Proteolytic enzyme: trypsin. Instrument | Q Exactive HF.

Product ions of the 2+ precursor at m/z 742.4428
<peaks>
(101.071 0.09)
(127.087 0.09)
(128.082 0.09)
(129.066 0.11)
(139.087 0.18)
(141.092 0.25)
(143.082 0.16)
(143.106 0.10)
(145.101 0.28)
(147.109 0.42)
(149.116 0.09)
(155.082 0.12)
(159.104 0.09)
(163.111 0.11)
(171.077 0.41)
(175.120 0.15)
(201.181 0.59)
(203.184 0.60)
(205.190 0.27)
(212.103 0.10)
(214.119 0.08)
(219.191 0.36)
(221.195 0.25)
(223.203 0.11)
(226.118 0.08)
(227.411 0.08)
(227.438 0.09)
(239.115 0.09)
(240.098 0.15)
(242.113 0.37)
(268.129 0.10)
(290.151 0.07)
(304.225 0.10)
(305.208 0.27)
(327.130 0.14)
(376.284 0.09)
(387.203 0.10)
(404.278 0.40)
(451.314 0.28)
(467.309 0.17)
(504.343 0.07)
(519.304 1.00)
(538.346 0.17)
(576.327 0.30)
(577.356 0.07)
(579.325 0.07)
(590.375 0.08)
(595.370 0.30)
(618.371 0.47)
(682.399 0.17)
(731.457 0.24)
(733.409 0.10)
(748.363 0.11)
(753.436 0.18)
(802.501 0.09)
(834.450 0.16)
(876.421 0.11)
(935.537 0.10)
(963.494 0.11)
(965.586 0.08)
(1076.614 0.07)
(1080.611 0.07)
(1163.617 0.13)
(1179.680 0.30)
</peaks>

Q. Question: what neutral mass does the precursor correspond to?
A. Evaluating 2 × (m/z − 1.00728) gives 1482.871 Da.

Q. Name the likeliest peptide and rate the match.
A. (+304.21)-VDVIAGSSK(+304.21) [90%]

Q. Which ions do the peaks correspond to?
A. 305.208 intact tag, 376.284 a1, 404.278 b1, 451.314 y1, 519.304 b2, 538.346 y2, 590.375 a3, 618.371 b3, 682.399 y4, 731.457 b4, 753.436 y5, 965.586 y7, 1080.611 y8

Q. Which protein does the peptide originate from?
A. Bromodomain-containing protein 2 (BRD4, A0A452F702), residues 682 to 690 (shared; other genes: 2).

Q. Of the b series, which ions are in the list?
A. b1, b2, b3 and b4.

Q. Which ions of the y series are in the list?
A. y1, y2, y4, y5, y7 and y8.

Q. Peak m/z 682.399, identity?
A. The peak at m/z 682.399 comes from y4, that is, the last 4 residues (GSSK), charge 1+.